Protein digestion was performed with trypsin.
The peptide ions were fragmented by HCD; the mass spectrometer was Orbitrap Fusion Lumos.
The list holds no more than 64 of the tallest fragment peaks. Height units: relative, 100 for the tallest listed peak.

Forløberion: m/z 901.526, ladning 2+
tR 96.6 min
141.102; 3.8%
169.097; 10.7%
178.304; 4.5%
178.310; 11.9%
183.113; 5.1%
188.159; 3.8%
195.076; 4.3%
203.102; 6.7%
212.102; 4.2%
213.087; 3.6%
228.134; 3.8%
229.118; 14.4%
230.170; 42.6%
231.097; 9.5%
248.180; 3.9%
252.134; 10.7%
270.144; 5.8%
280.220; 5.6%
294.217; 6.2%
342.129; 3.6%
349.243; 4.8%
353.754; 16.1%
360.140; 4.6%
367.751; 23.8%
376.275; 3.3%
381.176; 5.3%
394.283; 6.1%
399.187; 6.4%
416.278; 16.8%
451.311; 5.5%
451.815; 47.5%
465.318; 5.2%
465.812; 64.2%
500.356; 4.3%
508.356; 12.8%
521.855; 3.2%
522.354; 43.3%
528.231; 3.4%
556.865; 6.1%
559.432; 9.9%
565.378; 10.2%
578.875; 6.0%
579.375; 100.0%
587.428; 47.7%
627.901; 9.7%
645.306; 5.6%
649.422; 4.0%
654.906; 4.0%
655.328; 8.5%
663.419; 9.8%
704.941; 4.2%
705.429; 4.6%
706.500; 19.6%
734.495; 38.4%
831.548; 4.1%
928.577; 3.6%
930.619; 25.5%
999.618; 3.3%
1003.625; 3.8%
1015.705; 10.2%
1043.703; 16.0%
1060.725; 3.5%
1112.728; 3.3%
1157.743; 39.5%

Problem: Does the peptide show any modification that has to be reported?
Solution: Yes (a TMT 6/10/11-plex tag on the N-terminus and a TMT 6/10/11-plex tag on K1).

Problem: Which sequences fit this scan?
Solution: (+229.16)-K(+229.16)FPVLNPATEEV (99%)

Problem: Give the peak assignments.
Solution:
- b6(2+), 579.375
- b1, 587.428
- intact tag, 230.170
- b6, 1157.743
- b2, 734.495
- b4, 930.619
- a2, 706.500
- b5, 1043.703
- y2-18, 229.118
- int(PAT-18), 252.134
- int(PA), 169.097
- a5, 1015.705
- a1, 559.432
- b8(2+), 663.419
- b7(2+), 627.901
- int(TE), 231.097
- int(TE-28), 203.102
- int(PATE), 399.187
- int(PAT), 270.144
- y6, 645.306
- int(TEE), 360.140
- b9-17(2+), 705.429
- b9-18(2+), 704.941
- int(NP), 212.102
- b3, 831.548
- b8-17(2+), 654.906
- int(LN), 228.134
- int(PA-28), 141.102
- int(TEE-18), 342.129
- int(TE-18), 213.087
- int(PATEE), 528.231

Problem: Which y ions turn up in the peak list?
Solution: y6.

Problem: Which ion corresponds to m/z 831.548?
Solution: m/z 831.548 is assigned as b3, that is, the first 3 residues (KFP), charge 1+.

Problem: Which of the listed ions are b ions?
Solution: b1, b2, b3, b4, b5, b6, b7 and b8.